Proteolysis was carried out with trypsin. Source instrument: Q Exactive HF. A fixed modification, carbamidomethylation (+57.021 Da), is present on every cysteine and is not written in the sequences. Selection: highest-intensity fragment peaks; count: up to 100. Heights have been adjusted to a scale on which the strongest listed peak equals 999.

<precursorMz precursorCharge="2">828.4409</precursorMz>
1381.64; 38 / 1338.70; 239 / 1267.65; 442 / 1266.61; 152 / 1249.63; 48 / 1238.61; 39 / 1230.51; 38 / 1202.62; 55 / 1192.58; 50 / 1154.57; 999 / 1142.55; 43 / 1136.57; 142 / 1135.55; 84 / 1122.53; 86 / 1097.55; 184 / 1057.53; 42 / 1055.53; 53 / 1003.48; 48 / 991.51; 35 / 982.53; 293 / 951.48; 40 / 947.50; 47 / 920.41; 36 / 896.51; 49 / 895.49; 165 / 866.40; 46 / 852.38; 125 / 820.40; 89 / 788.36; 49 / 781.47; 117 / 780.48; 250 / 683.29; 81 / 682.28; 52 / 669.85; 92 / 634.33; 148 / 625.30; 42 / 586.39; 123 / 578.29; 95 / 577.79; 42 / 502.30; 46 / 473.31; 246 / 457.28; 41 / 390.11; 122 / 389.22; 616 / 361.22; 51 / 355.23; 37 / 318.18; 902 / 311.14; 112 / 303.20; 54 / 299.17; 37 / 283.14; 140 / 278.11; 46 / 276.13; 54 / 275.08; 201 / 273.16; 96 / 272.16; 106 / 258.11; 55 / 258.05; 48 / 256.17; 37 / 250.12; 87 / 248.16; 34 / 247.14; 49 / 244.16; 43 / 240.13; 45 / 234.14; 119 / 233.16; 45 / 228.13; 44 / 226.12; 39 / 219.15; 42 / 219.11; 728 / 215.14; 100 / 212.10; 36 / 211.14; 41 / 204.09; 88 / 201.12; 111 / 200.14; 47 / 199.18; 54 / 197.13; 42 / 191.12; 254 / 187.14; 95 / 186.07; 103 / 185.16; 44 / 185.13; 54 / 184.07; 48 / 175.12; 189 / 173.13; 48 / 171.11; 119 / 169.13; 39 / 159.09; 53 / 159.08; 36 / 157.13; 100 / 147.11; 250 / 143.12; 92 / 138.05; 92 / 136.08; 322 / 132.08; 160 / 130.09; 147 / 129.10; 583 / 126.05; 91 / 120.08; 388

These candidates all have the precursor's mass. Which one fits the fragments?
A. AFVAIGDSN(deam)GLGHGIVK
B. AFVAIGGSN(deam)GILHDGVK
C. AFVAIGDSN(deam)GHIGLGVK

C

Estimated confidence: 98%
Assigned peaks: 120.08 is immonium F, 129.10 is y1-H2O, 130.09 is y1-NH3, 143.12 is int(VA-CO), 147.11 is y1, 157.13 is int(AI-CO), 171.11 is int(VA), 185.13 is int(AI), 191.12 is a2, 219.11 is b2, 219.15 is int(FV-CO), 228.13 is int(GLG), 247.14 is int(FV), 303.20 is y3, 318.18 is b3, 361.22 is a4, 389.22 is b4, 473.31 is y5, 502.30 is b5, 577.79 is y12++, 586.39 is y6, 634.33 is y13++, 669.85 is y14++, 780.48 is y8, 895.49 is y9, 982.53 is y10, 1097.55 is y11, 1136.57 is y12-H2O, 1154.57 is y12, 1267.65 is y13, 1338.70 is y14